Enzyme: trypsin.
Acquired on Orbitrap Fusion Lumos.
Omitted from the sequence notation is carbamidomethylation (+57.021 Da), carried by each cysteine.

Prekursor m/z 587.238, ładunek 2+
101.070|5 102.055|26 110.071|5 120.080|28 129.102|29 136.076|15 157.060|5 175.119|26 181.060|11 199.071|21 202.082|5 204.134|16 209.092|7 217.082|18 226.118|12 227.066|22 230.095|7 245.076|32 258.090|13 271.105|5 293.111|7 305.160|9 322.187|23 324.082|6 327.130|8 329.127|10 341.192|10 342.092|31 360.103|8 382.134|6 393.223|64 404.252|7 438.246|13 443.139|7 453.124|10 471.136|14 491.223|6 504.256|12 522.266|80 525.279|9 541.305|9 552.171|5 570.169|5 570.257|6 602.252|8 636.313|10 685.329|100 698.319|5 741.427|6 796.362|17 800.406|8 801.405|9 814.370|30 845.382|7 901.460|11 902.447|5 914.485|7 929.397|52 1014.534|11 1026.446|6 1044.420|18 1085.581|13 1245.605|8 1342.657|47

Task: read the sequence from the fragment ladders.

The precursor, m/z 587.238 with charge state 2+, has neutral mass 1172.461 Da.

Take water plus a proton (19.018) as the start and read the y series from the C-terminus:
y1 175.119: +156.101 = R
y2 322.187: +147.068 = F
y3 393.223: +71.036 = A
y4 522.266: +129.043 = E
y5 685.329: +163.063 = Y
y6 814.370: +129.041 = E
y7 929.397: +115.027 = D
y8 1044.420: +115.023 = D
Spacing between the final y ion and MH+: 129.05 = E

b ions: N-terminus first, starting mass one proton (1.007):
b2 245.076: +244.069 = a gap that may be D + E, or M(+15.99) + P (this step gives no order)
b3 360.103: +115.027 = D

For the matched peptide, EDDEYEAFR, the calculated mass is 1172.462 Da.

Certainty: secure
Peaks accounted for: 102.06 [a1], 120.08 [imm F], 136.08 [imm Y], 175.12 [y1], 217.08 [a2], 227.07 [b2-H2O], 245.08 [b2], 293.11 [int EY], 305.16 [y2-NH3], 322.19 [y2], 342.09 [b3-H2O], 360.10 [b3], 393.22 [y3], 471.14 [b4-H2O], 504.26 [y4-H2O], 522.27 [y4], 685.33 [y5], 796.36 [y6-H2O], 814.37 [y6], 929.40 [y7], 1044.42 [y8]